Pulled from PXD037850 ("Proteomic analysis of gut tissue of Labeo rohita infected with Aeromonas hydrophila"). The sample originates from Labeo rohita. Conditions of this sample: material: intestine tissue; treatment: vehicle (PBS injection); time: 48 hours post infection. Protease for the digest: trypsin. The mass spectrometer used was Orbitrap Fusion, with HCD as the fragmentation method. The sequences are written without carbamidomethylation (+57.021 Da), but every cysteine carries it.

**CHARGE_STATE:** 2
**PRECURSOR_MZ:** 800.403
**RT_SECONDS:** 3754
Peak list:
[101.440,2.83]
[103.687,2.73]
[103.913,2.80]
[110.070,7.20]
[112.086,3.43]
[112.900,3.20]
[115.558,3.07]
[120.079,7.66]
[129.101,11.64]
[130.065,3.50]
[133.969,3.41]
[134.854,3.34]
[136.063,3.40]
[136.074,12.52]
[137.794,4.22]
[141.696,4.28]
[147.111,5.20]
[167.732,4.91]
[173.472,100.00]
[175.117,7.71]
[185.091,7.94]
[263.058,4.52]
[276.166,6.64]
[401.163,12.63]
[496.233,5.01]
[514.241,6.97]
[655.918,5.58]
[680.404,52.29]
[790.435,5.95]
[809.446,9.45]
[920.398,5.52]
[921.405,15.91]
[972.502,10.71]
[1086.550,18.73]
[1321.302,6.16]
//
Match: SPSELNYEPPTPLR 0.99
Modified residues: none
Monoisotopic mass: 1598.7940 Da
Bond coverage: 7 of 13
Source protein: Ankyrin-3-like isoform X5 (ROHU_005226, A0A498NCQ5)
Residues: 2815-2828
Measured neutral mass: 1598.791 Da
Residues the ladder does not order: S1-P2, S3-E4, P9-L13
Peak labels: 175.117 -> y1 | 680.404 -> y6 | 809.446 -> y7 | 972.502 -> y8 | 1086.550 -> y9 | 185.091 -> b2 | 401.163 -> b4 | 514.241 -> b5 | 920.398 -> b8 | 496.233 -> b5-H2O | 112.086 -> R-NH3 immonium | 136.074 -> Y immonium